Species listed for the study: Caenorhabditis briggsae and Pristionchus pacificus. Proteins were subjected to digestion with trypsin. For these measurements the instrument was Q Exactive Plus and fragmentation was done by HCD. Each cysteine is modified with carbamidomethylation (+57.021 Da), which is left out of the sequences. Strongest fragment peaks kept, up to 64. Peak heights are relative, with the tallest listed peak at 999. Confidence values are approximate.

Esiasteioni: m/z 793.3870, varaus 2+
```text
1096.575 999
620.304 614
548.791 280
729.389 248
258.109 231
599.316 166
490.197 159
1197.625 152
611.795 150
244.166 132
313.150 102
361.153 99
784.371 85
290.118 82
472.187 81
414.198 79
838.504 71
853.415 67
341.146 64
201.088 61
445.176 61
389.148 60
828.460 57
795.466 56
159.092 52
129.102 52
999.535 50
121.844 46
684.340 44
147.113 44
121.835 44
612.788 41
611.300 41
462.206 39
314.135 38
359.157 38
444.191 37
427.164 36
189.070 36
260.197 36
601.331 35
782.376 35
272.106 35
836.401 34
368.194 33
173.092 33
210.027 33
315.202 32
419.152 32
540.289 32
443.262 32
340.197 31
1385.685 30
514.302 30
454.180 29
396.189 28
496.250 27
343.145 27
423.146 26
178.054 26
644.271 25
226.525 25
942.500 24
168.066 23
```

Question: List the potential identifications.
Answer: AEGMTPGNVGASAGAAPK, probability 99%

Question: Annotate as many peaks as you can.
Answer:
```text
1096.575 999 y13
620.304 614 ?
548.791 280 y13^2
729.389 248 y9
258.109 231 b3
599.316 166 y14^2
490.197 159 b5
1197.625 152 y14
611.795 150 ?
244.166 132 y2
313.150 102 ?
361.153 99 a4
784.371 85 ?
290.118 82 int. GMT
472.187 81 b5-H2O
414.198 79 ?
838.504 71 ?
853.415 67 ?
341.146 64 ?
201.088 61 b2
445.176 61 ?
389.148 60 b4
828.460 57 y10
795.466 56 ?
159.092 52 ?
129.102 52 y1-H2O
999.535 50 ?
121.844 46 ?
684.340 44 y16-H2O^2
147.113 44 y1
121.835 44 ?
612.788 41 ?
611.300 41 ?
462.206 39 ?
314.135 38 ?
359.157 38 ?
444.191 37 ?
427.164 36 ?
189.070 36 int. GM
260.197 36 ?
601.331 35 y7
782.376 35 ?
272.106 35 int. GMT-H2O
836.401 34 ?
368.194 33 int. PGNV
173.092 33 a2
210.027 33 ?
315.202 32 y3
419.152 32 ?
540.289 32 ?
443.262 32 y5
340.197 31 ?
1385.685 30 y16
514.302 30 y6
454.180 29 ?
396.189 28 ?
496.250 27 int. PGNVGA
343.145 27 ?
423.146 26 ?
178.054 26 ?
644.271 25 b7
226.525 25 ?
942.500 24 y11
168.066 23 ?
```

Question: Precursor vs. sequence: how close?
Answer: Calculated m/z: 793.3856; error: +1.8 ppm.

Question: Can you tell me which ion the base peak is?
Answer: m/z 1096.575 is due to y13, that is, the last 13 residues (PGNVGASAGAAPK), charge 1+.

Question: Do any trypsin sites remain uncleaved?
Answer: No missed sites.

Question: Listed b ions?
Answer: b2, b3, b4, b5 and b7.